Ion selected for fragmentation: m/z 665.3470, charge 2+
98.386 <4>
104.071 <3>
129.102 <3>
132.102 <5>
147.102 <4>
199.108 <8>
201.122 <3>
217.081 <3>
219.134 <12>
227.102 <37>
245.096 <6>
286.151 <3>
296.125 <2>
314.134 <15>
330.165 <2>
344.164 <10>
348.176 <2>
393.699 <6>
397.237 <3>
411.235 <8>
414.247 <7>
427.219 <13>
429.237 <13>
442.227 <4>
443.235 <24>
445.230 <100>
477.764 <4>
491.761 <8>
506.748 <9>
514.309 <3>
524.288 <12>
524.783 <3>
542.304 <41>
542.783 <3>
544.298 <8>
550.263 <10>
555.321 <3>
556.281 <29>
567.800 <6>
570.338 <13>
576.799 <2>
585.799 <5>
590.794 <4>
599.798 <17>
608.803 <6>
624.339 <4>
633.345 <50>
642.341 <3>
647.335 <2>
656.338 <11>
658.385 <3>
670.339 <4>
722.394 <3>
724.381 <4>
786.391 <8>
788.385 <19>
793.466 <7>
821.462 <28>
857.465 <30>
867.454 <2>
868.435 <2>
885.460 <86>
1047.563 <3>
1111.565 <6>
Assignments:
132.102  y1
219.134  y2
348.176  y3
445.230  y4
544.298  y5
788.385  y7
286.151  b2
414.247  b3
542.304  b4
786.391  b6
393.699  b6^2+
885.460  b7
443.235  b7^2+
491.761  b8^2+
1111.565  b9
556.281  b9^2+
599.798  b10^2+
201.122  y2-H2O
330.165  y3-H2O
427.219  y4-H2O
524.288  b4-H2O
722.394  b6-CH4SO
821.462  b7-CH4SO
867.454  b7-H2O
868.435  b7-NH3
1047.563  b9-CH4SO
590.794  b10-H2O^2+
514.309  a4
857.465  a7
633.345  prec-CH4SO^2+
656.338  prec-H2O^2+
199.108  int PE-CO
217.081  int ES
227.102  int PE
245.096  int PM(ox)
296.125  int PES-H2O
314.134  int PES
344.164  int PM(ox)V
Likeliest peptide: REKQPM(ox)VPESL (0.99)
Modifications: oxidation on M6
Elemental formula: C56H96N16O19S
Theoretical neutral mass: 1328.6758 Da
Bonds covered: 8 of 10
Protein: DNA replication licensing factor MCM7 (MCM7, P33993)
Precursor neutral mass: 1328.679 Da
Order taken from the database: R1-E2, P5-M6

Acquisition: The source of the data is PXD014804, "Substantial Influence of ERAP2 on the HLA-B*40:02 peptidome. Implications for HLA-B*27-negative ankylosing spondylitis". Derived from Homo sapiens. Sample details: strain: HMy2.C1R transfected with HLA-B*40:02; material: B lymphoblastoid cells; extract: HLA class I-bound peptides (W6/32 immunoaffinity, acid elution). No digest: the peptides were measured without adding a protease. Measured on Q Exactive (HCD).